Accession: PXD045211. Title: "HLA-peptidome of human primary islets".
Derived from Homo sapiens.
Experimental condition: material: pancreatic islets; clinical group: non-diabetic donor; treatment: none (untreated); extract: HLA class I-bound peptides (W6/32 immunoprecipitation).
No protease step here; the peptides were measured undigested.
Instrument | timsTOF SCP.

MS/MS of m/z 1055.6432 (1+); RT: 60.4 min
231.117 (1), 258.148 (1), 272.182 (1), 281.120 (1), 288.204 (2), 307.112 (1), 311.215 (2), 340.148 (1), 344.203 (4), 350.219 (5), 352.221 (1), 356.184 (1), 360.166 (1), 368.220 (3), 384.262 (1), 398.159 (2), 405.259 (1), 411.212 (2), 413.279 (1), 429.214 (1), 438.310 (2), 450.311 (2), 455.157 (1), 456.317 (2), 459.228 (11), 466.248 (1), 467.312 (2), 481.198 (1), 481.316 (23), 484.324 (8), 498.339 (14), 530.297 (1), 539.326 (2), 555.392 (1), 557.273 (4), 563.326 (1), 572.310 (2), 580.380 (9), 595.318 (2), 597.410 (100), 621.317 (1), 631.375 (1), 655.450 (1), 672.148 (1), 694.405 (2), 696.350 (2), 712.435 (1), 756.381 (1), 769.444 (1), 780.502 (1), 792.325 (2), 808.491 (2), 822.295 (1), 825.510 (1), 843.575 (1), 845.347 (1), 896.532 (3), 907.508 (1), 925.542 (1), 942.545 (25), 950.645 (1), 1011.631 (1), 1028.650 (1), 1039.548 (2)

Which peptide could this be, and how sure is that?
VMLDVPIRL (confidence 0.99)

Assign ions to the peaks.
m/z 231.117: b2
m/z 288.204: y2
m/z 344.203: b3
m/z 459.228: b4
m/z 481.316: y4-NH3
m/z 498.339: y4
m/z 580.380: y5-NH3
m/z 597.410: y5
m/z 712.435: y6
m/z 808.491: y7-NH3
m/z 907.508: b8-NH3

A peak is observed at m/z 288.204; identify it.
Ion y2 is the peak at m/z 288.204: the last 2 residues (RL), charge 1+.